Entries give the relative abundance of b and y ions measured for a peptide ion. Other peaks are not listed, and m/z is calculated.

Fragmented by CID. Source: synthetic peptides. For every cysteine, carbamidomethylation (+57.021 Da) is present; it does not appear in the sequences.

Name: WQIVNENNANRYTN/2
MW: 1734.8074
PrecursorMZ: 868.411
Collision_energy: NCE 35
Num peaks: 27
315.1452 2 b2
397.1718 11 y3
426.7016 1 y7++
428.2292 22 b3
527.2977 15 b4
553.2729 18 y4
605.2658 1 y10++
641.3406 12 b5
667.3158 31 y5
670.3287 21 b11++
711.3420 5 y12++
738.3529 32 y6
751.8604 45 b12++
770.3832 16 b6
775.3713 3 y13++
802.3842 100 b13++
852.3959 19 y7
884.4261 5 b7
966.4388 28 y8
998.4690 6 b8
1069.5061 10 b9
1095.4813 19 y9
1183.5491 9 b10
1209.5243 47 y10
1308.5928 30 y11
1339.6501 39 b11
1502.7135 26 b12

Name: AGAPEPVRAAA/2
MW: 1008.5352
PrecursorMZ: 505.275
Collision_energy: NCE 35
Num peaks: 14
200.1030 1 b3
388.2303 3 y4
405.7271 100 y8++
425.2325 2 b9++
426.1983 6 b5
441.2456 12 y9++
460.7511 34 b10++
469.7563 1 y10++
584.3515 16 y6
622.3195 2 b7
713.3940 2 y7
778.4206 1 b8
810.4468 7 y8
849.4577 2 b9

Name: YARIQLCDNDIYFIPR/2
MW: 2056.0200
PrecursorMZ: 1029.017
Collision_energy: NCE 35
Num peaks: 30
385.2558 2 y3
391.2088 3 b3
504.2929 1 b4
532.3242 4 y4
625.2852 3 b10++
632.3515 3 b5
695.3875 8 y5
745.4355 3 b6
763.3588 2 b12++
808.4716 100 y6
836.8931 1 b13++
893.4351 3 b14++
905.4662 5 b7
911.9670 4 y14++
923.4985 9 y7
947.4857 2 y15++
1020.4931 77 b8
1037.5415 54 y8
1134.5360 5 b9
1152.5684 11 y9
1249.5630 92 b10
1312.5990 11 y10
1362.6471 6 b11
1425.6831 9 y11
1525.7104 6 b12
1553.7417 5 y12
1666.8258 8 y13
1672.7788 8 b13
1785.8629 16 b14
1882.9156 2 b15

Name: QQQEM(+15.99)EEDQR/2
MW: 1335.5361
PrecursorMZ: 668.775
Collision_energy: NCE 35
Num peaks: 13
303.1775 100 y2
418.2045 50 y3
514.2256 17 b4
540.7167 42 y8++
547.2471 58 y4
604.7460 17 y9++
661.2610 17 b5
676.2897 25 y5
823.3251 50 y6
952.3677 42 y7
1034.3732 25 b8
1080.4263 17 y8
1162.4318 17 b9

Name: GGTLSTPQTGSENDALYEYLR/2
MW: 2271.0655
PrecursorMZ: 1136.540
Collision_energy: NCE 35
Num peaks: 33
451.2664 10 y3
517.2617 5 b6
580.3090 15 y4
743.3723 35 y5
829.8865 4 y14++
843.4207 3 b9
856.4564 16 y6
878.4128 89 y15++
900.4421 3 b10
927.4935 20 y7
928.9367 27 y16++
972.4527 13 y17++
987.4742 2 b11
1028.9948 9 y18++
1042.5204 6 y8
1079.5186 3 y19++
1116.5167 3 b12
1156.5634 12 y9
1230.5597 2 b13
1285.6060 11 y10
1345.5867 12 b14
1372.6379 11 y11
1416.6238 3 b15
1429.6594 28 y12
1529.7078 8 b16
1530.7070 28 y13
1658.7656 3 y14
1692.7711 7 b17
1755.8184 100 y15
1821.8137 5 b18
1856.8661 7 y16
1943.8981 5 y17
1984.8771 1 b19

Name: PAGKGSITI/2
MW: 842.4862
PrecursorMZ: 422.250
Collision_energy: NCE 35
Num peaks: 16
132.1019 15 y1
169.0972 25 b2
226.1186 3 b3
233.1496 66 y2
306.1792 3 b7++
346.2336 3 y3
354.2136 18 b4
356.7030 84 b8++
411.2350 7 b5
490.2871 3 y5
498.2671 7 b6
611.3511 75 b7
618.3821 3 y6
675.4036 100 y7
712.3988 66 b8
746.4407 59 y8

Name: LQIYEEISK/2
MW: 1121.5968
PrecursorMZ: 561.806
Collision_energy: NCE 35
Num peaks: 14
234.1448 2 y2
242.1499 40 b2
347.2289 1 y3
355.2340 13 b3
476.2715 3 y4
505.2637 4 y8++
518.2973 2 b4
605.3141 6 y5
647.3399 1 b5
768.3774 44 y6
776.3825 1 b6
881.4615 100 y7
889.4666 3 b7
1009.5201 2 y8

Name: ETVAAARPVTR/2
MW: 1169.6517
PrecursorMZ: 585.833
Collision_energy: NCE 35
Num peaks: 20
175.1190 9 y1
231.0975 4 b2
276.1666 4 y2
314.6981 2 y5++
330.1660 6 b3
350.1928 2 b7++
385.7352 6 y7++
401.2031 4 b4
421.2538 7 y8++
470.7880 12 y9++
472.2402 56 b5
521.3118 100 y10++
543.2773 4 b6
628.3889 2 y5
699.4260 26 y6
770.4631 4 y7
841.5002 3 y8
895.4996 5 b9
940.5687 1 y9
996.5472 28 b10

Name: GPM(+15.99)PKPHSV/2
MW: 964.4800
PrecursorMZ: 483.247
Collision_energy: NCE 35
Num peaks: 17
155.0815 3 b2
205.1183 24 y2
220.1186 2 y4++
284.1661 4 y5++
302.1169 11 b3
342.1772 3 y3
381.1918 63 b7++
399.1697 2 b4
406.2102 19 y7++
424.7078 100 b8++
439.2299 14 y4
454.7366 6 y8++
527.2646 3 b5
567.3250 2 y5
664.3777 68 y6
761.3763 41 b7
811.4131 8 y7